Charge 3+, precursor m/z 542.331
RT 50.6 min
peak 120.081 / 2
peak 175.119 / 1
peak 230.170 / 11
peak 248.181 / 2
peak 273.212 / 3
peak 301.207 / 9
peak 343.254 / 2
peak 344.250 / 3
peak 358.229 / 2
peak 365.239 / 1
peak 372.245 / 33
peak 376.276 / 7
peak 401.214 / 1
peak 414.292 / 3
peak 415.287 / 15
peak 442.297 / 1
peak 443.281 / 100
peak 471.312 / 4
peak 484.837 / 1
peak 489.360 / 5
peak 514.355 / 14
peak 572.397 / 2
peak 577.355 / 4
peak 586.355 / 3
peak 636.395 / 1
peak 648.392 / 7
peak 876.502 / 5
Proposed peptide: [TMT6plex]-AIYAIDLM[Oxidation]LK[TMT6plex]
P(correct): 99%
Mods: a TMT 6/10/11-plex tag on the N-terminus, oxidation on M8 and a TMT 6/10/11-plex tag on K10
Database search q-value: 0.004
Protein match: Tubulin tyrosine ligase like 12 (Ttll12, D4A1Q9)
Residues: 623-632
Measured neutral mass: 1623.971 Da
Stretches of unproven order: I5-D6
Peak assignments:
peak 120.081 / 2 [?]
peak 175.119 / 1 [?]
peak 230.170 / 11 [intact tag]
peak 248.181 / 2 [?]
peak 273.212 / 3 [a1]
peak 301.207 / 9 [b1]
peak 343.254 / 2 [?]
peak 344.250 / 3 [?]
peak 358.229 / 2 [?]
peak 365.239 / 1 [?]
peak 372.245 / 33 [?]
peak 376.276 / 7 [y1]
peak 401.214 / 1 [?]
peak 414.292 / 3 [b2]
peak 415.287 / 15 [?]
peak 442.297 / 1 [?]
peak 443.281 / 100 [?]
peak 471.312 / 4 [?]
peak 484.837 / 1 [?]
peak 489.360 / 5 [y2]
peak 514.355 / 14 [?]
peak 572.397 / 2 [y3-CH4SO]
peak 577.355 / 4 [b3]
peak 586.355 / 3 [?]
peak 636.395 / 1 [y3]
peak 648.392 / 7 [b4]
peak 876.502 / 5 [b6]

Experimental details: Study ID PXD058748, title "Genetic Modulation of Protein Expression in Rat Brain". organism=Rattus norvegicus. Proteolysis was carried out with trypsin. The peptide ions were fragmented by HCD; the mass spectrometer was Orbitrap Fusion.